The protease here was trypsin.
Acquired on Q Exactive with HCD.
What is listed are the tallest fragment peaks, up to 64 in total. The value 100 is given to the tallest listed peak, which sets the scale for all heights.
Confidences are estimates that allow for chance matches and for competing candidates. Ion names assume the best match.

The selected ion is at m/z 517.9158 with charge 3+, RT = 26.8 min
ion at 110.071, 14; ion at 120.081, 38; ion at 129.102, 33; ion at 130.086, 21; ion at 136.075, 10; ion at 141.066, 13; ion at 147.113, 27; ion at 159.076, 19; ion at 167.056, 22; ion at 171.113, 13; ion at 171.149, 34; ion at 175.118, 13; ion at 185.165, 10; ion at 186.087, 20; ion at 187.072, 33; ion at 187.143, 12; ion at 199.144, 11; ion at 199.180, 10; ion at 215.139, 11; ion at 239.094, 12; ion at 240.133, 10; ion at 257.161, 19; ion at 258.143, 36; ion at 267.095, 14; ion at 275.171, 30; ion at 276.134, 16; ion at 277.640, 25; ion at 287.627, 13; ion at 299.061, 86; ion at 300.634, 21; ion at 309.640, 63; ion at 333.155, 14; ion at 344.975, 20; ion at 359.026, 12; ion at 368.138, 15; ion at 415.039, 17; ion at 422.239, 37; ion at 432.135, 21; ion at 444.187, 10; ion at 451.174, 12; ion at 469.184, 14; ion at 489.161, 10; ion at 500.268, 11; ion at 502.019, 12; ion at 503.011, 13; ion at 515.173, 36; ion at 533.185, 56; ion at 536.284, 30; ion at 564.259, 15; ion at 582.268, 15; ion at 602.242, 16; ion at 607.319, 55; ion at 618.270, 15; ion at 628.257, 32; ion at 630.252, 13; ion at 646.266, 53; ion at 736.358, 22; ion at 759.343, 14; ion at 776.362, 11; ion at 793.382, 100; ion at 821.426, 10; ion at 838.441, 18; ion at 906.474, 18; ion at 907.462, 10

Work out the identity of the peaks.
y1: 147.113
y2: 275.171
y3: 422.239
y4: 536.284
y5: 607.319
y6: 736.358
y7: 793.382
y8: 906.474
b3: 432.135
b4: 533.185
b4++: 267.095
b5: 646.266
b6: 759.343
y1-H2O: 129.102
y1-NH3: 130.086
y2-H2O: 257.161
y2-NH3: 258.143
y7-NH3: 776.362
b3-CH4SO: 368.138
b4-CH4SO: 469.184
b4-H2O: 515.173
b5-CH4SO: 582.268
b5-H2O: 628.257
a5: 618.270
internal-GE-CO: 159.076
internal-LG: 171.113
internal-AN: 186.087
internal-GE: 187.072
internal-TL-CO: 187.143
internal-TL: 215.139
internal-FQ: 276.134
internal-ANF: 333.155
imm H: 110.071
imm F: 120.081

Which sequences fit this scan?
- M[+15.9949]M[+15.9949]HTLLGEANFQK, probability 0.99

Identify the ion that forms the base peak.
What appears at m/z 793.382 is y7, namely the last 7 residues (GEANFQK), charge 1+.